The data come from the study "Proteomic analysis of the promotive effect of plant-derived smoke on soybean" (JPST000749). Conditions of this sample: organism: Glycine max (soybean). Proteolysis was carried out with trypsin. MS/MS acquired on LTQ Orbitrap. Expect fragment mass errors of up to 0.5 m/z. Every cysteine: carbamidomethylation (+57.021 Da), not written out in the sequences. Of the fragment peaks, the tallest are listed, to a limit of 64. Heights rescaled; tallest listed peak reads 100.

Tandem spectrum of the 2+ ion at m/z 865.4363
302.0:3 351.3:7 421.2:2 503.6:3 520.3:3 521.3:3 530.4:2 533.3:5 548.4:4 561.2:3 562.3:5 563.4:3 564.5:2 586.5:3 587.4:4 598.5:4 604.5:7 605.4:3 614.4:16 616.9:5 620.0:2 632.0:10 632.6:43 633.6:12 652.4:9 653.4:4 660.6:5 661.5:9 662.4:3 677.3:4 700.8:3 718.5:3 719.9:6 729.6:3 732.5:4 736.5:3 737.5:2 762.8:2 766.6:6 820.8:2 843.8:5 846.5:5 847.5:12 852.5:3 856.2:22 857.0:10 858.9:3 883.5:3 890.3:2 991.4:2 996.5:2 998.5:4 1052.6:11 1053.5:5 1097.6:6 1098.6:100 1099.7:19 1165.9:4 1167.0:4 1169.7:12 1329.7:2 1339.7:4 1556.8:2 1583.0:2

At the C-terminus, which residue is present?
Arginine, i.e. R.

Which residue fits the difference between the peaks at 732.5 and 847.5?
For a gap of 115.0, the match is aspartate (D), with residue mass 115.0.

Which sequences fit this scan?
GAYVGLAPPGDVGSWQR (firm, 99%)

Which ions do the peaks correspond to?
533.3 is a6 | 604.5 is a7 | 614.4 is b7-H2O | 632.6 is b7 | 661.5 is y13-H2O++ | 729.6 is b8 | 732.5 is y6 | 847.5 is y7 | 856.2 is prec-H2O++ | 883.5 is b10 | 998.5 is b11 | 1097.6 is b12 | 1098.6 is y10 | 1099.7 is y10 M+1 | 1169.7 is y11 | 1339.7 is y13

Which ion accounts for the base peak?
At m/z 1098.6: y10, corresponding to the last 10 residues (PPGDVGSWQR), charge 1+.

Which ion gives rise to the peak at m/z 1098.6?
Ion: y10. m/z: 1098.6. Corresponds to the last 10 residues (PPGDVGSWQR), charge 1+.

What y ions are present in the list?
y6, y7, y10, y11 and y13.

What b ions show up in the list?
b7, b8, b10, b11 and b12.